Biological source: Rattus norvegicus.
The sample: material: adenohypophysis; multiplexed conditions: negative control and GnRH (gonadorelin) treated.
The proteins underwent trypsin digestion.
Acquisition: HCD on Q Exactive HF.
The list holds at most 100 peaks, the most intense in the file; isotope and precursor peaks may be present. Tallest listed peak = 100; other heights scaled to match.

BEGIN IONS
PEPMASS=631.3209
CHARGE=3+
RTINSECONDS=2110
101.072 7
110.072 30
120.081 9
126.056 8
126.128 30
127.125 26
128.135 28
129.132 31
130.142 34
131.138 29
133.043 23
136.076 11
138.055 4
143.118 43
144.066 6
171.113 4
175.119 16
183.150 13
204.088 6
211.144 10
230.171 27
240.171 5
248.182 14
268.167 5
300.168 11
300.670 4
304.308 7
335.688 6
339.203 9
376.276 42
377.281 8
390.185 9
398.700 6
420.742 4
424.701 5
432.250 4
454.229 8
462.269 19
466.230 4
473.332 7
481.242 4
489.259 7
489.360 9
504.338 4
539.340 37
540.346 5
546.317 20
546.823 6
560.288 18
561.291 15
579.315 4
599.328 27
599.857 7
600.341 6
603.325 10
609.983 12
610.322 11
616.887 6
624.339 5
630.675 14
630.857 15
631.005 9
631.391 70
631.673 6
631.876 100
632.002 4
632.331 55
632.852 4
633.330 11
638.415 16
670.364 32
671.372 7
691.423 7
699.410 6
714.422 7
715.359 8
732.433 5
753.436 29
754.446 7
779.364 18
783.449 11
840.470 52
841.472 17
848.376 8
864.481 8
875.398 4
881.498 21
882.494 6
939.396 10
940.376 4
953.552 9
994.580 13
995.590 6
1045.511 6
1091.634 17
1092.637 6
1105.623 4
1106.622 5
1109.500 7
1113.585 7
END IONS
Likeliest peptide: (tmt)-EMAAM(ox)C(cam)LGLAHSLSR (low, 60%); or (tmt)-EM(ox)AAMC(cam)LGLAHSLSR (low, 40%)
The fragments leave the site open.
Precursor neutral mass: 1890.941 Da
Fragment assignments for the leading candidate: 175.119 (y(1)), 462.269 (y(4)), 599.328 (y(5)), 300.168 (y(5)++), 670.364 (y(6)), 335.688 (y(6)++), 783.449 (y(7)), 840.470 (y(8)), 420.742 (y(8)++), 953.552 (y(9)), 1113.585 (y(10)), 779.364 (b(5)), 939.396 (b(6)), 1109.500 (b(8)), 875.398 (b(6)-CH4SO), 1045.511 (b(8)-CH4SO), 609.983 (precursor-CH4SO+++), 110.072 (imm. H), 133.043 (imm. C(cam)), 230.171 (intact tag), 126.128 (tag reporter), 127.125 (tag reporter), 128.135 (tag reporter), 129.132 (tag reporter), 130.142 (tag reporter), 131.138 (tag reporter), 300.670 (y(5)++ 13C), 610.322 (precursor-CH4SO+++ 13C), 671.372 (y(6) 13C), 841.472 (y(8) 13C)